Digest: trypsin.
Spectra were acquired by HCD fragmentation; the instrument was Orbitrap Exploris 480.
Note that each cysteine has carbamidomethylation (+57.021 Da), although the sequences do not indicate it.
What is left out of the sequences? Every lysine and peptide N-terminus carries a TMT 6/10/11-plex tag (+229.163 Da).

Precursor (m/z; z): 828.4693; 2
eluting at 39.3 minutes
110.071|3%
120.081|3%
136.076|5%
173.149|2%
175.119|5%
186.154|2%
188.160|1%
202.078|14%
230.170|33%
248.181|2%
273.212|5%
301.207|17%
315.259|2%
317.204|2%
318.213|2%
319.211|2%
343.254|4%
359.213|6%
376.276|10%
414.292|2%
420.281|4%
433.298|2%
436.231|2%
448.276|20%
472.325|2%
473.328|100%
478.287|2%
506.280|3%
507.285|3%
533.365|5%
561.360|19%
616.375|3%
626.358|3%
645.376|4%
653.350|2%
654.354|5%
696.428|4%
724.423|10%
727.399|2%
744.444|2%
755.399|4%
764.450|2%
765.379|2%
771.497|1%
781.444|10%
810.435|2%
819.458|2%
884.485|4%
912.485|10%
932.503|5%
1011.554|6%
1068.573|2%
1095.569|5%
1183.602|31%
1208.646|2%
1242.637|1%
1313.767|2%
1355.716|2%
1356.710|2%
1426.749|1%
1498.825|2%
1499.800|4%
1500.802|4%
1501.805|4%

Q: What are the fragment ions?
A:
y2: 473.33
intact tag: 230.17
b9: 1183.60
b2: 448.28
b3: 561.36
b1: 301.21
b6: 912.49
b4: 724.42
y1: 376.28
b5: 781.44
b7: 1011.55
imm. Y: 136.08
a1: 273.21
y8: 1095.57
y7: 932.50
a3: 533.37
y4: 645.38
a2: 420.28
a6: 884.49
a4: 696.43
imm. F: 120.08
b8: 1068.57
y5: 744.44
y9: 1208.65
y10 13C: 1356.71
precursor-18^2: 819.46
y10: 1355.72

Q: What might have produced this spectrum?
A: AFLYGMVGDPK
ID confidence: probable, 90%

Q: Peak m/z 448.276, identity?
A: The signal at m/z 448.276 corresponds to b2, namely the first 2 residues (AF), charge 1+.

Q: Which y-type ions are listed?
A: y1, y2, y4, y5, y7, y8, y9 and y10.